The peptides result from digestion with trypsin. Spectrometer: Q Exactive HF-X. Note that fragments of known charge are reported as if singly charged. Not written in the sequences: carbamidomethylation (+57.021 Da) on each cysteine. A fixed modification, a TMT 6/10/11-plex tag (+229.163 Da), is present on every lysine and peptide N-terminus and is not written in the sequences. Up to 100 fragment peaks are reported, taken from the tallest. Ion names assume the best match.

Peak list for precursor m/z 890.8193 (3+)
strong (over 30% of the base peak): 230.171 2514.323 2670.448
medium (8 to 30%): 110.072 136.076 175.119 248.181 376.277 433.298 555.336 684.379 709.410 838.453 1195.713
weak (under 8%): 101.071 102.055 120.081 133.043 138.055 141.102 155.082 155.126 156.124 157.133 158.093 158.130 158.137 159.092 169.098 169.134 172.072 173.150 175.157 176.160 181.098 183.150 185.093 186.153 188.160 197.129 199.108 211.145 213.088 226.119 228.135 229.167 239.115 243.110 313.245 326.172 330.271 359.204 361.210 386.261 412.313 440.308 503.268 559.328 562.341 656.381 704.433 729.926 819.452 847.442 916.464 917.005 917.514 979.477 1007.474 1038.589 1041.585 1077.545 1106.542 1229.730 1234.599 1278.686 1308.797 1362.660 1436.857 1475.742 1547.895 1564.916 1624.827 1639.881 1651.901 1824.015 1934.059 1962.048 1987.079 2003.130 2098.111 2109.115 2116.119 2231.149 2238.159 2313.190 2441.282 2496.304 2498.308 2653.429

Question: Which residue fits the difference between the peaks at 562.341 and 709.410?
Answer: gap=147.069; residue=phenylalanine (F); residue mass=147.068

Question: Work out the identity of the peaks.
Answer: 376.277 y1 +K; 433.298 y2 +G; 562.341 y3 +E; 709.410 y4 +F; 838.453 y5 +E; 1195.713 y6 +K; 1308.797 y7 +L; 1436.857 y8 +Q; 1564.916 y9 +Q; 1824.015 y11 +CV; 1987.079 y12 +Y; 2116.119 y13 +E; 2231.149 y14 +D; 440.308 b2 +PI; 555.336 b3 +D; 684.379 b4 +E; 847.442 b5 +Y; 1007.474 b6 +C; 1106.542 b7 +V; 1234.599 b8 +Q; 1362.660 b9 +Q; 1475.742 b10 +L; 917.005 b11++ +K; 1962.048 b12 +E; 2109.115 b13 +F; 2238.159 b14 +E; 1547.895 y9-NH3; 2098.111 y13-H2O; 412.313 a2; 656.381 a4; 819.452 a5; 979.477 a6; 1934.059 a12; 2670.448 p; 101.071 immonium Q; 102.055 immonium E; 120.081 immonium F; 133.043 immonium C(cam); 136.076 immonium Y; 230.171 tag ion; 917.514 b11++ iso1

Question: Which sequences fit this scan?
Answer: PIDEYCVQQLKEFEGK (very strong, 99%)

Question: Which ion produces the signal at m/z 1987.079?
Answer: m/z: 1987.079 | Ion: y12 | Description: the last 12 residues (YCVQQLKEFEGK), charge 1+

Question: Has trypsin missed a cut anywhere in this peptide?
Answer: 1 skipped, after K11.

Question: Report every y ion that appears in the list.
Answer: y1, y2, y3, y4, y5, y6, y7, y8, y9, y11, y12, y13 and y14.

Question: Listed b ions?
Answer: b2, b3, b4, b5, b6, b7, b8, b9, b10, b11, b12, b13 and b14.